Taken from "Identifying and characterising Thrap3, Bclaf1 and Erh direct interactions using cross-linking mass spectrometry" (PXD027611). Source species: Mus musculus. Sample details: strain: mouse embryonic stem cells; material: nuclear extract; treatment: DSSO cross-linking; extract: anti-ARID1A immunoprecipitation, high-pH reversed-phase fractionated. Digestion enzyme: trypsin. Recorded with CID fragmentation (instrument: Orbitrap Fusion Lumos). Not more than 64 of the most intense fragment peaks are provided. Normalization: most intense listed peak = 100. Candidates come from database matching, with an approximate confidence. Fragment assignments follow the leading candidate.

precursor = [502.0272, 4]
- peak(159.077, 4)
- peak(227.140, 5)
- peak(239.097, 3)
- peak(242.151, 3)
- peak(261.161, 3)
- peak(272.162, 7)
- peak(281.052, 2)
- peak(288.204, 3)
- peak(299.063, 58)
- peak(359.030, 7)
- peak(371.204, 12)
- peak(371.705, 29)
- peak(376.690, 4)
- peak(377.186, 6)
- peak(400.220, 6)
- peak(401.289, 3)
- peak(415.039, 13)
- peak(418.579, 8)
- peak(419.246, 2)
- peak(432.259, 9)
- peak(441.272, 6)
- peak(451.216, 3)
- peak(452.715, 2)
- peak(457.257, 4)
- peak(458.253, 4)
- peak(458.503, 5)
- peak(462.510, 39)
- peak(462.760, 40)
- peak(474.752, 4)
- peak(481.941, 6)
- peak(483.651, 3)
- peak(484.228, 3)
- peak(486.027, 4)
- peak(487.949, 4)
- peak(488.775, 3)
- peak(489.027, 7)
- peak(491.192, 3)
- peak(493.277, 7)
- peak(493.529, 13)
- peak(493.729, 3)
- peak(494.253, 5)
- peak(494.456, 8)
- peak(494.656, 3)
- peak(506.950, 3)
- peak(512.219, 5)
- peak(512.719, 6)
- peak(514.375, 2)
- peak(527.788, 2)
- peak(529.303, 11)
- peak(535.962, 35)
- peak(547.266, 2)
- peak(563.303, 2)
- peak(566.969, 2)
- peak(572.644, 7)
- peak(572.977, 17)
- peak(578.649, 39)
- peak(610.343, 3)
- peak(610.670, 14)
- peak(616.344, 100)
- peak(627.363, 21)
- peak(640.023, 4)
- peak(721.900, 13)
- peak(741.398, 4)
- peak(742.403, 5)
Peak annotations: 432.259: y4, 563.303: y5, 529.303: y10++, 627.363: y12++, 418.579: y12+++, 506.950: y14+++, 535.962: y15+++, 578.649: y16+++, 616.344: y17+++, 462.510: y17++++, 640.023: y18+++, 159.077: b2, 272.162: b3, 400.220: b4, 376.690: b7++, 474.752: b9++, 721.900: b14++, 242.151: internal LQ, 462.760: y17++++ 13C
Assignment: SALQSHQPVARPVAMGLSR
Certainty: confident
Mods: none; Calculated monoisotopic mass: 2004.0687 Da; Mass error: +5.5 ppm; Intensity explained: 53%; Cleavages seen: 9 of 18; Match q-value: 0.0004